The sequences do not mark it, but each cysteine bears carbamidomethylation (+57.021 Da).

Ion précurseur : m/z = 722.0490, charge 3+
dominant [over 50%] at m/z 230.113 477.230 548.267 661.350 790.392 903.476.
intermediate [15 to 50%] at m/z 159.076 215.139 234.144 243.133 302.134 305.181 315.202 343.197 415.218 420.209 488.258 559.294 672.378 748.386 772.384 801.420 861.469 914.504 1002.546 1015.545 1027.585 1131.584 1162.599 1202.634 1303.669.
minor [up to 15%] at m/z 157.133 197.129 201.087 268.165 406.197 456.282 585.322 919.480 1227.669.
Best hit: SAAILEYLTAEVLELAGN(+0.98)ASK 99%
Chemical formula: C96H158N22O34
Theoretical neutral mass: 2163.1311 Da
Precursor error: -2.7 ppm
Share of listed intensity explained: 83%
Bond coverage: 18 of 20
What each peak is:
mz,ion
234.14,y2 +SK
305.18,y3 +A
420.21,y4 +N(+0.98)
477.23,y5 +G
548.27,y6 +A
661.35,y7 +L
790.39,y8 +E
903.48,y9 +L
1002.55,y10 +V
1131.58,y11 +E
1202.63,y12 +A
1303.67,y13 +T
159.08,b2 +SA
230.11,b3 +A
343.20,b4 +I
456.28,b5 +L
585.32,b6 +E
748.39,b7 +Y
861.47,b8 +L
1162.60,b11 +TAE
772.38,y8-H2O
1015.55,b10-H2O
315.20,a4
197.13,int LT-H2O
201.09,int AE
215.14,int LT
243.13,int LE
302.13,int TAE
406.20,int LEY
415.22,int LTAE

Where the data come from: The origin of the sample is Homo sapiens. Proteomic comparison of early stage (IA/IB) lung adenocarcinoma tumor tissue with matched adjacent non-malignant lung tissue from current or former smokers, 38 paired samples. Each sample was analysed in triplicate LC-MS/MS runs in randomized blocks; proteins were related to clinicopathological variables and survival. Recorded for this sample: material: lung tissue; clinical group: lung adenocarcinoma tumor; method: nanoLC-MS/MS, Q Exactive Plus, data-dependent, label-free. MS/MS fragmentation: HCD.